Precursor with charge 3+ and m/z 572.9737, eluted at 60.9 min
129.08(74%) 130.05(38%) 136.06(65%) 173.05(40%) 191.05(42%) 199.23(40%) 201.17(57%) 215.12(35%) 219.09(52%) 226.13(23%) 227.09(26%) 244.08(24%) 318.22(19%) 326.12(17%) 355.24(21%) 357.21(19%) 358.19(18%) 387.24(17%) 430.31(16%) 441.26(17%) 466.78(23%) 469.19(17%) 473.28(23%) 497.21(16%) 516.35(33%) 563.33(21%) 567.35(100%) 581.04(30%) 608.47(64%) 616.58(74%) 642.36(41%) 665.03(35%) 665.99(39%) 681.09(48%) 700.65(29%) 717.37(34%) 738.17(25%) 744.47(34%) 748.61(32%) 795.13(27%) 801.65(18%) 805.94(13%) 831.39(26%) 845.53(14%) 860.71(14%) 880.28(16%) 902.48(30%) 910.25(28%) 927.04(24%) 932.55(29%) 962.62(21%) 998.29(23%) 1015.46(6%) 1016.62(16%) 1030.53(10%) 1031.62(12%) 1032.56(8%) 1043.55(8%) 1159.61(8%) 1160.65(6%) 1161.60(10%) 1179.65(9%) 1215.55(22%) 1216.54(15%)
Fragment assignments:
717.37 → y7
845.53 → y8
932.55 → y9
466.78 → y9++
1031.62 → y10
516.35 → y10++
581.04 → y11++
616.58 → y12++
681.09 → y13++
795.13 → y15++
244.08 → b2
357.21 → b3
129.08 → y1-H2O
226.13 → b2-H2O
227.09 → b2-NH3
469.19 → b4-NH3
567.35 → p-H2O+++
1032.56 → y10 isotope
Match: QDLEAEVSKLTGEVAK - confident
Molecular formula: C73H125N19O28
Mass error: +3.0 ppm
Explained intensity: 34%
Backbone bonds with an ion: 9 of 15
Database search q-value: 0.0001
Observed mass: 1715.899 Da
Order taken from the database: L10-K16

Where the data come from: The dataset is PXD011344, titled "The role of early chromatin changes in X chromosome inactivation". Source organism: Mus musculus. Proteins were proteolysed with trypsin. Spectra from Orbitrap Fusion, fragmentation method HCD. Fragments were measured at unit resolution, so match them within 0.5 m/z.